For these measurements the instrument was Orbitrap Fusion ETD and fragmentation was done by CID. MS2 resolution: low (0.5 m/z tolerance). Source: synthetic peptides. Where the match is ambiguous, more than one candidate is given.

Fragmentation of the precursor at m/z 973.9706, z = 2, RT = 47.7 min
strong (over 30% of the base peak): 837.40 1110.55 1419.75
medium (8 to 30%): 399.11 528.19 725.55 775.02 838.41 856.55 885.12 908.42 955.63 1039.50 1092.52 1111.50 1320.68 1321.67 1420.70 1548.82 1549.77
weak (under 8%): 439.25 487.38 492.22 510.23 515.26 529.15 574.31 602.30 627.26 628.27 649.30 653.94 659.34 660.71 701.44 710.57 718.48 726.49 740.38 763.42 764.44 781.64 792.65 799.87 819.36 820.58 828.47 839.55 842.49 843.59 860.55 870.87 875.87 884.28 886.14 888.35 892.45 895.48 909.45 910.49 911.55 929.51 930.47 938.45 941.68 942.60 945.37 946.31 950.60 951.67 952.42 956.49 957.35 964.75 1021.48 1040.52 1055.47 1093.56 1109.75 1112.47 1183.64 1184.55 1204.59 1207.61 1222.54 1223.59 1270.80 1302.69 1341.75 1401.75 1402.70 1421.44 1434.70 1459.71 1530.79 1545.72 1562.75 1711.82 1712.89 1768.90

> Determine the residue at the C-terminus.
Cysteine [C].

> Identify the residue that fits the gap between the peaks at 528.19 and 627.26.
A residue mass of 99.07, that of valine (V), matches the observed gap of 99.07.

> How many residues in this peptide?
Peptide length = 17 residues.

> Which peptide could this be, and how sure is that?
EAAIQLHEFAPLVEYGC[Carbamidomethyl] 0.99

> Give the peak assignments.
399.11 (y3) | 510.23 (y4-H2O) | 528.19 (y4) | 529.15 (y4 iso1) | 627.26 (y5) | 628.27 (y5 iso1) | 740.38 (y6) | 775.02 (b14^2+) | 819.36 (y7-H2O) | 837.40 (y7) | 838.41 (y7 iso1) | 856.55 (b15^2+) | 885.12 (b16^2+) | 892.45 (b8) | 908.42 (y8) | 1021.48 (b9-H2O) | 1039.50 (b9) | 1040.52 (b9 iso1) | 1092.52 (b10-H2O) | 1110.55 (b10) | 1111.50 (b10 iso1) | 1207.61 (b11) | 1302.69 (b12-H2O) | 1320.68 (b12) | 1401.75 (b13-H2O) | 1419.75 (b13) | 1420.70 (b13 iso1) | 1434.70 (y12) | 1530.79 (b14-H2O) | 1548.82 (b14) | 1549.77 (b14 iso1) | 1711.82 (b15) | 1712.89 (b15 iso1) | 1768.90 (b16)

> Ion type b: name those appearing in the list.
b8, b9, b10, b11, b12, b13, b14, b15 and b16.